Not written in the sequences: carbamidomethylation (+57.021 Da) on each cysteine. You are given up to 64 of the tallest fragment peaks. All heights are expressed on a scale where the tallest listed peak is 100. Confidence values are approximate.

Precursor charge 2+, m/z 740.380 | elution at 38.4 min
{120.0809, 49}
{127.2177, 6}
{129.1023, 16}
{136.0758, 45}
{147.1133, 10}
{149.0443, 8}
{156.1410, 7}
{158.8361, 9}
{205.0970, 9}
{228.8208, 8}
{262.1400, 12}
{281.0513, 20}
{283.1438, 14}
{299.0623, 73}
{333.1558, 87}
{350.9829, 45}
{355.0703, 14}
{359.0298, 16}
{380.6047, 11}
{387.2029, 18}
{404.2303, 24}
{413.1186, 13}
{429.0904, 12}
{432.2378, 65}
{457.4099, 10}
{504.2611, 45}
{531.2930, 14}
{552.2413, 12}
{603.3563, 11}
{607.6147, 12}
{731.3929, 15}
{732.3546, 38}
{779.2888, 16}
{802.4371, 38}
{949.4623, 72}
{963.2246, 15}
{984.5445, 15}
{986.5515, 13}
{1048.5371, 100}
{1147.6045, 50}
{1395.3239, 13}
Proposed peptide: FGQVVM[Oxidation]AEAVGIDK
Posterior probability: 99%
Modifications: oxidation on M6
Elemental formula: C65H106N16O21S
Bonds covered: 8 of 13
Source protein: Fibroblast growth factor receptor 2 (FGFR2, P21802)
Species: Homo sapiens
Observed mass: 1478.745 Da
Order taken from the database: F1-G2, E8-I12
Identified fragments:
y10	1048.5371
b3	333.1558
y11	1147.6045
F immonium	120.0809
y8	802.4371
y1-H2O	129.1023
y7	731.3929
b5	531.2930
y2	262.1400
y1	147.1133
b2	205.0970

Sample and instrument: The sample is from Homo sapiens. Method used for fragmentation: HCD.